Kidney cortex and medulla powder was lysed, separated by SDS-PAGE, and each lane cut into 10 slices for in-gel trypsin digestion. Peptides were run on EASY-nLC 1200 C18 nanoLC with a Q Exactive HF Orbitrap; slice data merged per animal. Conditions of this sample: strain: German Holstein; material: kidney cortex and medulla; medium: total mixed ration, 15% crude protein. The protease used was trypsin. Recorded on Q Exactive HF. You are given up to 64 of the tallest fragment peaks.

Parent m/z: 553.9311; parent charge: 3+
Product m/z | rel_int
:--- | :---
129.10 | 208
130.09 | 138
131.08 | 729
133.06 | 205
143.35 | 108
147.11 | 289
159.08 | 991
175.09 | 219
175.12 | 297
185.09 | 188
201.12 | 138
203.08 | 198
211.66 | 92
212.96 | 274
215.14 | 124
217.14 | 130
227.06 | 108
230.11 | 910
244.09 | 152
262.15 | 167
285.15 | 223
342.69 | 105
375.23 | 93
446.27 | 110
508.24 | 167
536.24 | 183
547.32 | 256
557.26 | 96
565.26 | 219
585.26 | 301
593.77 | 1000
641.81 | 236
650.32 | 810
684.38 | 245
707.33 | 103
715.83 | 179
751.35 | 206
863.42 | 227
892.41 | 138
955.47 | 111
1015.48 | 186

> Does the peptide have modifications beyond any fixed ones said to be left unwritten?
Nope.

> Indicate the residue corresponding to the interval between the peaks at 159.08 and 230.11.
Observed 71.03, residue mass 71.04, matched to alanine (A).

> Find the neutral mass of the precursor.
The m/z less the proton mass (1.00728), all multiplied by 3, is 1658.771 Da.

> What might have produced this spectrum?
#1 SAAMLGNSEDHTALSR (high)

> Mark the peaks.
- a2, 131.08
- b2, 159.08
- int(AM-CO), 175.09
- y1, 175.12
- int(LS), 201.12
- int(AM), 203.08
- b3, 230.11
- y2, 262.15
- int(LGN), 285.15
- y6 2+, 342.69
- y3, 375.23
- y4, 446.27
- y9 2+, 508.24
- y5, 547.32
- y10 2+, 565.26
- y11-NH3 2+, 585.26
- y11 2+, 593.77
- y12 2+, 650.32
- y6, 684.38
- y13-NH3 2+, 707.33
- y13 2+, 715.83
- y14 2+, 751.35
- y9, 1015.48